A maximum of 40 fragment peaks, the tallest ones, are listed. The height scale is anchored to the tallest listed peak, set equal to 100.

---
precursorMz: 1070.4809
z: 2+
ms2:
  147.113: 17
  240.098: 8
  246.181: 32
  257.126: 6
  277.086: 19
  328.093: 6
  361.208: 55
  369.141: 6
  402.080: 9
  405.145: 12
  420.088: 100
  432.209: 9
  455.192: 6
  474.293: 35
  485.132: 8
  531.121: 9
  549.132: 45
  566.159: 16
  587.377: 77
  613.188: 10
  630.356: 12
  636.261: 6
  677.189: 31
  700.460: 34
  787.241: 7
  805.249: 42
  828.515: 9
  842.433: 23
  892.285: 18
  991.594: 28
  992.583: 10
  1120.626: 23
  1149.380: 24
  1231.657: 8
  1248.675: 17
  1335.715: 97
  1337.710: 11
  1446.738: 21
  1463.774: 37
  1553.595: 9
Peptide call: C[+39.9949]EM[+15.9949]EQQSQEYQILLDVK
Conf.: 0.75
Explained peaks:
- 147.113: y1
- 246.181: y2
- 257.126: internal QQ
- 277.086: internal EM[+15.9949]
- 361.208: y3
- 402.080: b3-H2O
- 405.145: internal M[+15.9949]EQ
- 420.088: b3
- 474.293: y4
- 485.132: b4-CH4SO
- 531.121: b4-H2O
- 549.132: b4
- 587.377: y5
- 613.188: b5-CH4SO
- 677.189: b5
- 700.460: y6
- 787.241: b6-H2O
- 805.249: b6
- 828.515: y7
- 892.285: b7
- 1120.626: y9
- 1149.380: b9
- 1231.657: y10-NH3
- 1248.675: y10
- 1335.715: y11
- 1446.738: y12-NH3
- 1463.774: y12
- 1553.595: b12

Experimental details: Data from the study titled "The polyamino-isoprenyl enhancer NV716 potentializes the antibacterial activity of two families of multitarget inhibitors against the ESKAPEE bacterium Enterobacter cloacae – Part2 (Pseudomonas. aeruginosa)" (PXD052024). Sample from Pseudomonas aeruginosa BWHPSA046. Conditions of this sample: strain: PAO1; material: total cell lysate; extract: streptavidin enrichment of desthiobiotin-clicked proteins. Digest: trypsin. Data acquired on Q Exactive Plus. Where isotope peaks gave a fragment's charge, it was converted to its singly charged m/z.